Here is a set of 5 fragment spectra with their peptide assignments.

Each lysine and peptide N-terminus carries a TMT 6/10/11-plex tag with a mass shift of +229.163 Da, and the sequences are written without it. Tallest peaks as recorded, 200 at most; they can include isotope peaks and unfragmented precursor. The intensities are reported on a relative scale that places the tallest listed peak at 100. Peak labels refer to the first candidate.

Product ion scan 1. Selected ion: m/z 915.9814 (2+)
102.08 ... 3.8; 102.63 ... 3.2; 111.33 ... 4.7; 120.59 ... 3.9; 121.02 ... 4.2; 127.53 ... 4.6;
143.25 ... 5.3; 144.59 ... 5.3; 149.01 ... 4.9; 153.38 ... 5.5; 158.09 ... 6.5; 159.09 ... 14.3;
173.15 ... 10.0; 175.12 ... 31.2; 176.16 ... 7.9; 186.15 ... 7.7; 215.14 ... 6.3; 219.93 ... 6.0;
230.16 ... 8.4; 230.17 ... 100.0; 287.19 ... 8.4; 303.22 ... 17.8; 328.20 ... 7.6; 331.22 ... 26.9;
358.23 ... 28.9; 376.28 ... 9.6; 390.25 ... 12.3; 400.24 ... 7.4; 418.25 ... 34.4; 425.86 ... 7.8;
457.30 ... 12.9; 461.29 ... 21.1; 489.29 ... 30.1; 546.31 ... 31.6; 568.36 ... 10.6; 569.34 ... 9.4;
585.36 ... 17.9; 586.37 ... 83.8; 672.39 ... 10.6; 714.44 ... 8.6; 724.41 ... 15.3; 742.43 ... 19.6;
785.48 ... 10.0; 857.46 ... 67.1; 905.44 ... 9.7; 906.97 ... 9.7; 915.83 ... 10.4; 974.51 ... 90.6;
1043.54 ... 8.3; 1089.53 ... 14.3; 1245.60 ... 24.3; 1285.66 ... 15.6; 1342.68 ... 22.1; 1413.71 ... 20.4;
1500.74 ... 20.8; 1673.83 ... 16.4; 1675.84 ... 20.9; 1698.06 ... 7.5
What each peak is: 158.09: y1-NH3 | 159.09: Imm-W | 175.12: y1 | 230.17: cleaved tag | 303.22: a1 | 328.20: y3-NH3 | 331.22: b1 | 390.25: a2 | 400.24: b2-H2O | 418.25: b2 | 461.29: a3 | 489.29: b3 | 546.31: b4 | 569.34: y5-NH3 | 586.37: y5 | 714.44: a6 | 742.43: b6 | 857.46: b7 | 906.97: p-H2O^2 | 974.51: y8 | 1043.54: b8 | 1089.53: y9 | 1245.60: b10 | 1285.66: y11 | 1342.68: y12 | 1413.71: y13 | 1500.74: y14
Top hit: TSAGPVDWSDQLGLR (confident)
Molecular formula: C77[13C]4H128N21[15N]O26 | Calculated mass: 1829.9475 Da | Precursor error: +0.4 ppm | Neutral mass: 1829.948 Da

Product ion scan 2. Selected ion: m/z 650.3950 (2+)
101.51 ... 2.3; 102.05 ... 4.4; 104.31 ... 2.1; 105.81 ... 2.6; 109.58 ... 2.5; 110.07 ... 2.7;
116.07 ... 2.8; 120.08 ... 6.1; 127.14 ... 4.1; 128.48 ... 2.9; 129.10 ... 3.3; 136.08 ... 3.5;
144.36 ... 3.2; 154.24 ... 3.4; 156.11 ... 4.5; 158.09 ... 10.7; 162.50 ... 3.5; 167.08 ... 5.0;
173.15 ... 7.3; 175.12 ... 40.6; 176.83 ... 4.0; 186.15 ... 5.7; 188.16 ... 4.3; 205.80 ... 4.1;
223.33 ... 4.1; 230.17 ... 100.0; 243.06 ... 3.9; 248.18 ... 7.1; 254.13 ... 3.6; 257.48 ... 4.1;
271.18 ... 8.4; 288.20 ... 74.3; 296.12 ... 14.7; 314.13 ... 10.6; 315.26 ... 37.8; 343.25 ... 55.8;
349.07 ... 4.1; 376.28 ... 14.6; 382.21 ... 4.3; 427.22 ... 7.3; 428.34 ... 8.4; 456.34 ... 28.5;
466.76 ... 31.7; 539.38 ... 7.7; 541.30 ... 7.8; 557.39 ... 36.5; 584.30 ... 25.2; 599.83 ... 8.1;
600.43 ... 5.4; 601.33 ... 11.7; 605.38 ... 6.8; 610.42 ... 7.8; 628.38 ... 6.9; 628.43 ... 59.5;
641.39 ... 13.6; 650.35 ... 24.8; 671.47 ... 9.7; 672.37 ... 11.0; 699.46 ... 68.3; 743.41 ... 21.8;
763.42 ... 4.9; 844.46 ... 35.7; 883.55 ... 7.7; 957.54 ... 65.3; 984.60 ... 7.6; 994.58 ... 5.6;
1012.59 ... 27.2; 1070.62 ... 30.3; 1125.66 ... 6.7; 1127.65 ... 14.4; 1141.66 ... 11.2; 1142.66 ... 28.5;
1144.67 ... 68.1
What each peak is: 102.05: Imm-E | 127.14: reporter ion | 158.09: y1-NH3 | 175.12: y1 | 230.17: cleaved tag | 271.18: y2-NH3 | 288.20: y2 | 296.12: int PSE-H2O | 314.13: int PSE | 315.26: a1 | 343.25: b1 | 427.22: int PSEL | 428.34: a2 | 456.34: b2 | 539.38: b3-H2O | 557.39: b3 | 584.30: y5-NH3 | 600.43: a4 | 601.33: y5 | 610.42: b4-H2O | 628.43: b4 | 641.39: p-H2O^2 | 671.47: a5 | 672.37: y6 | 699.46: b5 | 743.41: y7 | 844.46: y8 | 883.55: b7 | 957.54: y9 | 984.60: a8 | 994.58: b8-H2O | 1012.59: b8
Top hit: LLTAAPSELR (confident)
Molecular formula: C55[13C]4H103N14[15N]O17 | Calculated mass: 1298.7761 Da | Precursor error: -0.5 ppm | Neutral mass: 1298.775 Da

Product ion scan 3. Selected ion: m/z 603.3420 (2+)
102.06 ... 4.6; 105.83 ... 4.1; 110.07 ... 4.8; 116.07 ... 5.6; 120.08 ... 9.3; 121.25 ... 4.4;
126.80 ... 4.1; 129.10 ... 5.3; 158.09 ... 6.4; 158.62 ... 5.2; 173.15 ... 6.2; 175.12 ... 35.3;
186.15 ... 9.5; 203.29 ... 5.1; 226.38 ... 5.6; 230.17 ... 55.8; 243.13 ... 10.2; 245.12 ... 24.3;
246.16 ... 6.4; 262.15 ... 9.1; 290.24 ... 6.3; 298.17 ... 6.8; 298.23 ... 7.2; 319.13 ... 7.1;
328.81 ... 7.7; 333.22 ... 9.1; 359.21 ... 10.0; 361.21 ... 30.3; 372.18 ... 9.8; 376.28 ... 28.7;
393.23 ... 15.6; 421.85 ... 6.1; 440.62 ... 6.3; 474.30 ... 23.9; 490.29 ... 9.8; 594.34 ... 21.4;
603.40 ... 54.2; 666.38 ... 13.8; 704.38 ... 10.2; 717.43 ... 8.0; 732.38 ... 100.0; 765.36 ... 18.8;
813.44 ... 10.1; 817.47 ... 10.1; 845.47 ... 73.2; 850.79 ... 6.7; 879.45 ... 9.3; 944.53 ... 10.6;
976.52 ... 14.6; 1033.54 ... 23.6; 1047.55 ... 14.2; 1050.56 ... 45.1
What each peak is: 102.06: Imm-E | 158.09: y1-NH3 | 175.12: y1 | 230.17: cleaved tag | 243.13: int LE | 245.12: y2-NH3 | 262.15: y2 | 333.22: a1 | 361.21: b1 | 372.18: int LEE | 474.30: b2 | 594.34: p-H2O^2 | 704.38: a4 | 732.38: b4 | 817.47: a5 | 845.47: b5 | 944.53: b6
Top hit: MLEELVSR (confident)
Molecular formula: C49[13C]4H93N12[15N]O16S | Calculated mass: 1204.6688 Da | Precursor error: +0.5 ppm | Neutral mass: 1204.669 Da

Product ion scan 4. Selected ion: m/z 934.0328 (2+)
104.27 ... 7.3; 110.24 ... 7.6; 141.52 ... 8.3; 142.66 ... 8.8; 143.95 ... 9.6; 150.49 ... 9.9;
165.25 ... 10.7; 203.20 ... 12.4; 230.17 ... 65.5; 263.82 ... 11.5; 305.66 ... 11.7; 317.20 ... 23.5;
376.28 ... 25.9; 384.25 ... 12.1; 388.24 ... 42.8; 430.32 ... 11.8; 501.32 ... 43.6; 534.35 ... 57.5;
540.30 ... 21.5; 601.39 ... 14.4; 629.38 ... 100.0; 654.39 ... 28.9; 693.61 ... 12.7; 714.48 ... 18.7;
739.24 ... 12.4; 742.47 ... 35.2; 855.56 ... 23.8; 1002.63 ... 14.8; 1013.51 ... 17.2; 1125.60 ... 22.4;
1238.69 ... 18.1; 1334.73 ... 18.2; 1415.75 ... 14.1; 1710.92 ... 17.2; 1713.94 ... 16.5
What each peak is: 230.17: cleaved tag | 317.20: b1 | 376.28: y1 | 388.24: b2 | 501.32: b3 | 534.35: y3 | 601.39: a4 | 629.38: b4 | 714.48: a5 | 742.47: b5 | 855.56: b6 | 1002.63: b7 | 1125.60: y8 | 1238.69: y9
Top hit: SALQILFSEDSAK (confident)
Molecular formula: C78[13C]8H141N17[15N]2O26 | Calculated mass: 1866.0504 Da | Precursor error: +0.3 ppm | Neutral mass: 1866.051 Da

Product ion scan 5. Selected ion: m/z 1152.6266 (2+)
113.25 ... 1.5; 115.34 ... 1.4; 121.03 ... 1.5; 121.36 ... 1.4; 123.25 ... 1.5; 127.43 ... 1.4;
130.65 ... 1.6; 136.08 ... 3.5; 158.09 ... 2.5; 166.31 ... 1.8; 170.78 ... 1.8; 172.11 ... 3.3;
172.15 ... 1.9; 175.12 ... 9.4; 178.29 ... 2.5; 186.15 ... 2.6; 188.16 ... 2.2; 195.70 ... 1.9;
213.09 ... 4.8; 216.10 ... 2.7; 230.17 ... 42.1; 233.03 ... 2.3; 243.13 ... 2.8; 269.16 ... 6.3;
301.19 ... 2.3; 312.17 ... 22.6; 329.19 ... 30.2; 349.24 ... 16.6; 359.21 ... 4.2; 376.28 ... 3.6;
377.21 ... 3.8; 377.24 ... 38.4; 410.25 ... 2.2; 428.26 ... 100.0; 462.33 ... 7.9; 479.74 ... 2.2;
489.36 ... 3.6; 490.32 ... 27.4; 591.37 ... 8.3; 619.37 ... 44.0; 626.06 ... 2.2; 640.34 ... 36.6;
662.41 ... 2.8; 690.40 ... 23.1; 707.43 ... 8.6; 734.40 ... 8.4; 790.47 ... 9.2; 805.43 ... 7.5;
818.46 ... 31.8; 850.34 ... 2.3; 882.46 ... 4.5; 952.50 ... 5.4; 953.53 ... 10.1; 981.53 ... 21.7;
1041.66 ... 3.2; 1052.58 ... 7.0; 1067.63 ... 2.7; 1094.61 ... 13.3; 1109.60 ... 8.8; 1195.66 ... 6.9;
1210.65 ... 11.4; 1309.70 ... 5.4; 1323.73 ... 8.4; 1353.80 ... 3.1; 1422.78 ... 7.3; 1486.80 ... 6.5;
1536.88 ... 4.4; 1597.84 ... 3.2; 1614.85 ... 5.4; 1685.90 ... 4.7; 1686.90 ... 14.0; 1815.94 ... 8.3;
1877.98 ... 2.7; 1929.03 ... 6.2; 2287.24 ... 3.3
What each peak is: 136.08: Imm-Y | 158.09: y1-NH3 | 175.12: y1 | 213.09: int PD | 216.10: int TGG | 230.17: cleaved tag | 243.13: int LE | 312.17: y3-NH3 | 329.19: y3 | 349.24: a1 | 377.24: b1 | 410.25: y4-H2O | 428.26: y4 | 462.33: a2 | 490.32: b2 | 591.37: a3 | 619.37: b3 | 640.34: y6 | 662.41: a4 | 690.40: b4 | 790.47: a5 | 818.46: b5 | 882.46: y8 | 953.53: a6 | 981.53: b6 | 1052.58: y10 | 1094.61: b7 | 1109.60: y11 | 1195.66: b8 | 1210.65: y12 | 1309.70: b10 | 1323.73: y13 | 1422.78: b11 | 1486.80: y14 | 1597.84: y15-NH3 | 1614.85: y15 | 1685.90: y16
Top hit: FLEAQYLTGGLIEPDVPGR (confident)
Molecular formula: C103[13C]4H167N24[15N]O31 | Calculated mass: 2303.2364 Da | Precursor error: +1.0 ppm | Neutral mass: 2303.239 Da

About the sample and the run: The sample was sourced from Canis lupus familiaris. Time-resolved APEX2 proximity proteomics of ZO-1 in MDCK-II cells after a calcium switch, to follow how tight junction composition changes during belt assembly. Samples are compared with the calcium-depleted state (time zero) using TMT10plex labelling. The enzyme used for digestion was trypsin. Acquisition was done on Orbitrap Fusion Lumos.